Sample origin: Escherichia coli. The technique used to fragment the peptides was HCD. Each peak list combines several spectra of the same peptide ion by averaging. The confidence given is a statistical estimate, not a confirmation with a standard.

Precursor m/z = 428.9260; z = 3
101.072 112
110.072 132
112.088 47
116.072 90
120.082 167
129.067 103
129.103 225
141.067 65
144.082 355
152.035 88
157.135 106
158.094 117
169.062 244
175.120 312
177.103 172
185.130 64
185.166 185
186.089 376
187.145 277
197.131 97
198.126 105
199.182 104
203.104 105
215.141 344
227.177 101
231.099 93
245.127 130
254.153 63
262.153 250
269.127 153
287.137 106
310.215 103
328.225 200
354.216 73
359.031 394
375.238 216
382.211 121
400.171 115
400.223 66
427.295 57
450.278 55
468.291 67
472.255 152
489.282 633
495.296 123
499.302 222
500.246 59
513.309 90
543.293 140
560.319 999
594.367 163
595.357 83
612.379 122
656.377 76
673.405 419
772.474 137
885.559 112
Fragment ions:
  175.12 y1
  262.15 y2
  375.24 y3
  489.28 y4
  560.32 y5
  673.41 y6
  772.47 y7
  885.56 y8
  186.09 b2
  287.14 b3
  400.22 b4
  513.31 b5
  612.38 b6
  245.13 y2-NH3
  472.26 y4-NH3
  543.29 y5-NH3
  656.38 y6-NH3
  169.06 b2-NH3
  269.13 b3-H2O
  382.21 b4-H2O
  495.30 b5-H2O
  594.37 b6-H2O
  158.09 a2
  157.14 IA-CO internal
  185.13 IA internal
  187.15 TL-CO internal
  197.13 TL-H2O internal
  199.18 LL-CO internal
  215.14 TL internal
  227.18 LL internal
  310.22 TLL-H2O internal
  328.23 TLL internal
  427.30 TLLV internal
  101.07 imm(Q)
  112.09 imm(R-NH3)
Interpretation: GQTLLVIANLSR (99%)
Formula: C56H101N17O17; Intensity explained: 69%; Cleavages seen: 10 of 11; Protein's organism: Escherichia coli